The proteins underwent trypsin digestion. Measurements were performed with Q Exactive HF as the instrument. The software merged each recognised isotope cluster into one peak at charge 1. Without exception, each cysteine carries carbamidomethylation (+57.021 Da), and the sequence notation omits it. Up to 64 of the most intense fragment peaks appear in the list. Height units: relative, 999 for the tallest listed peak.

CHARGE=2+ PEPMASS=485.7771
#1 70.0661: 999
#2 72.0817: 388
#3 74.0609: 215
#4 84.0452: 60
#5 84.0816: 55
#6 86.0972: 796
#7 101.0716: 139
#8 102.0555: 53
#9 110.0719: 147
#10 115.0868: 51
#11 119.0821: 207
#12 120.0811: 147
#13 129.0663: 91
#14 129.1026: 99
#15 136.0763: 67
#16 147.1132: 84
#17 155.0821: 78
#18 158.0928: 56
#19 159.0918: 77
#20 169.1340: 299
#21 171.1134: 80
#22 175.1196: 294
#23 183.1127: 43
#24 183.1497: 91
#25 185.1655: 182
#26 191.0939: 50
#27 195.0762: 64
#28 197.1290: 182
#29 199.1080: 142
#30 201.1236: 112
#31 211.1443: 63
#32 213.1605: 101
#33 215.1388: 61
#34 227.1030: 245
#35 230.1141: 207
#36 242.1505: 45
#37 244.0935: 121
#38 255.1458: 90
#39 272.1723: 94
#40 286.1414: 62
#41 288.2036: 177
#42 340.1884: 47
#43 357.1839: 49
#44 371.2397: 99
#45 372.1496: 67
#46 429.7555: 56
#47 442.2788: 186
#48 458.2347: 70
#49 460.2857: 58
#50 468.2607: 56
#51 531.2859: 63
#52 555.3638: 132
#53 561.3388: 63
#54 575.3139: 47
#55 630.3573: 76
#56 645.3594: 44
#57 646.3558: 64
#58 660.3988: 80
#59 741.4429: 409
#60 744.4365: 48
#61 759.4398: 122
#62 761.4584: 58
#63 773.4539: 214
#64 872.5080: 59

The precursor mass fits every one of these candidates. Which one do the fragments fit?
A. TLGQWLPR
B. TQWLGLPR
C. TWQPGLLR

Option: B; peptide: TQWLGLPR.

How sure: 99%
Ion assignments: imm(P) = 70.0661; a1 = 74.0609; imm(Q-NH3) = 84.0452; imm(L/I) = 86.0972; imm(Q) = 101.0716; y1-NH3 = 158.0928; imm(W) = 159.0918; internal-LG = 171.1134; y1 = 175.1196; internal-LP-CO = 183.1497; internal-LP = 211.1443; b2 = 230.1141; y2-NH3 = 255.1458; y2 = 272.1723; y4 = 442.2788; y5 = 555.3638; y6 = 741.4429